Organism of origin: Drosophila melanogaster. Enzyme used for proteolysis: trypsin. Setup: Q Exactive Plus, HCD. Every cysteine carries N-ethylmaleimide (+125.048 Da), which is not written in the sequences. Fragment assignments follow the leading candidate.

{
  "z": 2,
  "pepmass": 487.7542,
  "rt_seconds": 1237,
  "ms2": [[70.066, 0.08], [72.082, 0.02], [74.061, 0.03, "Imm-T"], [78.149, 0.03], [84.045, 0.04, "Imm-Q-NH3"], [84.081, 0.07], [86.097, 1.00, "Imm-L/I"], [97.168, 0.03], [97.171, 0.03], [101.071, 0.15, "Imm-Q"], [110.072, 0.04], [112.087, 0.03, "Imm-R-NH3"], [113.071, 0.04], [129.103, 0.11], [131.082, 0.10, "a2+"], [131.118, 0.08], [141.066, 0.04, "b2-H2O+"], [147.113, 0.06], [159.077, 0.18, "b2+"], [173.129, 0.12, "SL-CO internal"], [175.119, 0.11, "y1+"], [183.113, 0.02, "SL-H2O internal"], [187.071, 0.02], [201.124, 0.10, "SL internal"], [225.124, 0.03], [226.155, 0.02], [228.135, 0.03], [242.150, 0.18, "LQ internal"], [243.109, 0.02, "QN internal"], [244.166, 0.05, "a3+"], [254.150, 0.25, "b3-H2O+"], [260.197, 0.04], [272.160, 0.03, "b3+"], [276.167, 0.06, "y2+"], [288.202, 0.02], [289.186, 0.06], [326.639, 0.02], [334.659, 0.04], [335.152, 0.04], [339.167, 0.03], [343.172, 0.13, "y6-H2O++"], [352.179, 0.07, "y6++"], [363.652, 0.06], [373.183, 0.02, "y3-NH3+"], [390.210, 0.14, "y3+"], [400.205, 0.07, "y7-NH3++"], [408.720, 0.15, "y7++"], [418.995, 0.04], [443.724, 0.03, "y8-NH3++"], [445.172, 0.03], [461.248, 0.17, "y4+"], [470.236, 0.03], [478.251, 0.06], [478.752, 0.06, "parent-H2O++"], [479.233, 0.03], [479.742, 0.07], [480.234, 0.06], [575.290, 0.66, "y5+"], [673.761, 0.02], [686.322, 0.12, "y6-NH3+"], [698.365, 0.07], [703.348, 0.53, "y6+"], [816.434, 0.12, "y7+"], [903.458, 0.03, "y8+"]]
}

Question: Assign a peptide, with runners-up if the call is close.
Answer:
* ASLQNANTR, firm, 99%

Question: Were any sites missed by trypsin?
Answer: No site was missed.

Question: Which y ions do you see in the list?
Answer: y1, y2, y3, y4, y5, y6, y7 and y8.

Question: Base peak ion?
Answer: m/z 86.097 is Imm-L/I: the immonium ion of leucine or isoleucine.

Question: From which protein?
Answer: Protein purity of essence (poe, Q9VLT5), residues 5035 to 5043.